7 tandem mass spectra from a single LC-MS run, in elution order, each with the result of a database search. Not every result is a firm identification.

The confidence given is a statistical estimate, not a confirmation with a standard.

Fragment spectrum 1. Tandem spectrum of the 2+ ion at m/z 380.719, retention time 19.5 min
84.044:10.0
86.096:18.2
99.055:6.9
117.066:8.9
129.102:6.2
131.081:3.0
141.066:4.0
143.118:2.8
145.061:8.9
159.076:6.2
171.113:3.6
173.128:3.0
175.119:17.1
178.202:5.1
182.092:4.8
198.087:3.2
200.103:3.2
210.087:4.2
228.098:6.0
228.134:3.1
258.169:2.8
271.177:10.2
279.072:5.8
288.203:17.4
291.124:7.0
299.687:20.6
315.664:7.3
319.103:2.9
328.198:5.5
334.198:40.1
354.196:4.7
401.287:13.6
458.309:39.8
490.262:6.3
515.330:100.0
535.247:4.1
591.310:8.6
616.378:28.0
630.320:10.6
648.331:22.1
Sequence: GSTGGLLR
Estimated probability: 98%
Not ruled out: none close
Explained peaks: 86.096 = Imm-L/I; 117.066 = a2; 131.081 = internal TG-CO; 141.066 = internal TG-H2O; 143.118 = internal GL-CO; 145.061 = b2; 159.076 = internal TG; 171.113 = internal GL; 175.119 = y1; 228.098 = b3-H2O; 228.134 = internal GGL; 258.169 = y5++; 271.177 = y2-NH3; 288.203 = y2; 299.687 = y6-H2O++; 401.287 = y3; 458.309 = y4; 515.330 = y5; 616.378 = y6

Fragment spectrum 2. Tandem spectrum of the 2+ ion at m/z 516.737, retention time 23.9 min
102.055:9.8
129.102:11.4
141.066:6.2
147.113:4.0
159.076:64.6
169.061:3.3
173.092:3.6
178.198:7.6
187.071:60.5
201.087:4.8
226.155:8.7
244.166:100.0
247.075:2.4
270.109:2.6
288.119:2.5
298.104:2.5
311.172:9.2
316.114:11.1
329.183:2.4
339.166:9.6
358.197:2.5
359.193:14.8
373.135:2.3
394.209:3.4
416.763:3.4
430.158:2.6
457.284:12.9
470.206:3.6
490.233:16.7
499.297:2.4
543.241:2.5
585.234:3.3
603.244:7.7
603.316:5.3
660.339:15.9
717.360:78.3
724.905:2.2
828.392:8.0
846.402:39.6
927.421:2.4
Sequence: DAEGGLMDPK
Estimated probability: 99%
Not ruled out: none close
Explained peaks: 102.055 = Imm-E; 129.102 = y1-H2O; 147.113 = y1; 159.076 = a2; 169.061 = b2-H2O; 173.092 = internal AE-CO; 187.071 = b2; 201.087 = internal AE; 226.155 = y2-H2O; 244.166 = y2; 247.075 = internal MD; 288.119 = a3; 298.104 = b3-H2O; 316.114 = b3; 359.193 = y3; 373.135 = b4; 430.158 = b5; 490.233 = y4; 543.241 = b6; 603.316 = y5; 660.339 = y6; 717.360 = y7; 828.392 = y8-H2O; 846.402 = y8

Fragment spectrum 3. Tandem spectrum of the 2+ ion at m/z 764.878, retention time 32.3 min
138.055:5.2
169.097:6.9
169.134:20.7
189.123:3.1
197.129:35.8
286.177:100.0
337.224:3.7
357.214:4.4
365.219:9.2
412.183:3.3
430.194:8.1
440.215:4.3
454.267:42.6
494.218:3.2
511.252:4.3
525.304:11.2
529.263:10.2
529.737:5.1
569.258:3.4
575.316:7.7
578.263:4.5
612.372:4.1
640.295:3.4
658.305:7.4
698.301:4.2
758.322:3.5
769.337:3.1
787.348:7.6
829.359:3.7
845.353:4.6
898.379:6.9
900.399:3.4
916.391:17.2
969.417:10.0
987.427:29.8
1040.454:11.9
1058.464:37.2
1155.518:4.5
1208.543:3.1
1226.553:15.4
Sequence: TQNQEVSEAPAIIE
Estimated probability: 45%
Not ruled out: none close
Explained peaks: 769.337 = b7-H2O; 787.348 = b7; 898.379 = b8-H2O; 916.391 = b8; 969.417 = b9-H2O; 987.427 = b9; 1155.518 = b11

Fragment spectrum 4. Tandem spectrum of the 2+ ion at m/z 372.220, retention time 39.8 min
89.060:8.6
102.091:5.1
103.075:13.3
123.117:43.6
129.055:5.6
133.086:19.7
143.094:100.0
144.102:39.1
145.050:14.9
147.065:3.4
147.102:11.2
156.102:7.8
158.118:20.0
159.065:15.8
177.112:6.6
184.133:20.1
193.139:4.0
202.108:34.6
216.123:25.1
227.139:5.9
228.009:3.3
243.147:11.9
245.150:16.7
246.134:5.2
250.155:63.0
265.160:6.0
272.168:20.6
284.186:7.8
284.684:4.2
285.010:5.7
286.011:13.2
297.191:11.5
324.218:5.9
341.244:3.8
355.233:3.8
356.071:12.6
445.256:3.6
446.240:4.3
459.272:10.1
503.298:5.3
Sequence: no confident match

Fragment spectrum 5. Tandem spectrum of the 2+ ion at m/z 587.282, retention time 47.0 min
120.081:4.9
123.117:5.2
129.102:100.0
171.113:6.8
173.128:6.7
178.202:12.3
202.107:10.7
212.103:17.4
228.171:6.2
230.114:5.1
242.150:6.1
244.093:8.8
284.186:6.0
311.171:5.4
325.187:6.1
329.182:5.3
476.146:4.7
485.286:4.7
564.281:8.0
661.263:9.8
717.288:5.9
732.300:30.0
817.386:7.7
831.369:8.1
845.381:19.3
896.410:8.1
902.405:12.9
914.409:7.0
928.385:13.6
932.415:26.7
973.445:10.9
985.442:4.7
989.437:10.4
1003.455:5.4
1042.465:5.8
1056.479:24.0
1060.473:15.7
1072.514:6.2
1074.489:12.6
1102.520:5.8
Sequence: IAGSIGCENPNV
Estimated probability: 98%
Not ruled out: none close
Explained peaks: 242.150 = b3; 311.171 = b4-H2O; 329.182 = b4; 732.300 = y7; 817.386 = a9; 845.381 = b9; 914.409 = y9-H2O; 932.415 = y9; 989.437 = y10; 1042.465 = y11-H2O; 1056.479 = b11; 1060.473 = y11

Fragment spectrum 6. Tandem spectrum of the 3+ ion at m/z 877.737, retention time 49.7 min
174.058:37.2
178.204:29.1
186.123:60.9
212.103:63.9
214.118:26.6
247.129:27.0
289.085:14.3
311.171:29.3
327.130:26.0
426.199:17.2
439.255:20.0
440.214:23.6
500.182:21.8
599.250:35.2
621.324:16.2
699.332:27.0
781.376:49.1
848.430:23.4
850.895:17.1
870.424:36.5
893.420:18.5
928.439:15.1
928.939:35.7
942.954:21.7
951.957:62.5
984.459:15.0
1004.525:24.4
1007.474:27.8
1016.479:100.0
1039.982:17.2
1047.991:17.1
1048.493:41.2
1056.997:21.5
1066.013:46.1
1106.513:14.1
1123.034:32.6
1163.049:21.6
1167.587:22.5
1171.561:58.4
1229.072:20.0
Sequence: unassigned

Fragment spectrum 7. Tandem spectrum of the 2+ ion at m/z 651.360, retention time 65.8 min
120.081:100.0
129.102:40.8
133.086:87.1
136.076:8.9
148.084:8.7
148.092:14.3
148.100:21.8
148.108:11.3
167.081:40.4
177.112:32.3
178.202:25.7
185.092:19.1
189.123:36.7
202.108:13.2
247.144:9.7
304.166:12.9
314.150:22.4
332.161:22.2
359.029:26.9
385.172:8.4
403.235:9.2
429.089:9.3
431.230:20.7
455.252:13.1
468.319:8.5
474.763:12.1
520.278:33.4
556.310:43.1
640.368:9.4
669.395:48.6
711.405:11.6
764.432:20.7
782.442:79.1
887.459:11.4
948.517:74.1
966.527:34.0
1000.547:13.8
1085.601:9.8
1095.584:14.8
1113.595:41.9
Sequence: (+42.01)-ALKLGDAAPSFVA
Estimated probability: 95%
Not ruled out: none close
Explained peaks: 120.081 = Imm-F; 167.081 = internal PS-H2O; 185.092 = internal PS; 189.123 = y2; 247.144 = internal FV; 314.150 = internal PSF-H2O; 332.161 = internal PSF; 431.230 = internal PSFV; 468.319 = b4; 474.763 = b10-H2O++; 520.278 = y5; 640.368 = b6; 711.405 = b7; 764.432 = b8-H2O; 782.442 = b8; 948.517 = b10-H2O; 966.527 = b10; 1085.601 = a11; 1095.584 = b11-H2O; 1113.595 = b11

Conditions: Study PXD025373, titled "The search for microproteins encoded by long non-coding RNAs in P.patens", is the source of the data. The sample was prepared from Physcomitrium patens. Conditions of this sample: material: gametophore; extract: endogenous peptides. Measurement was carried out with no protease digestion. Which instrument and fragmentation? Q Exactive HF and HCD.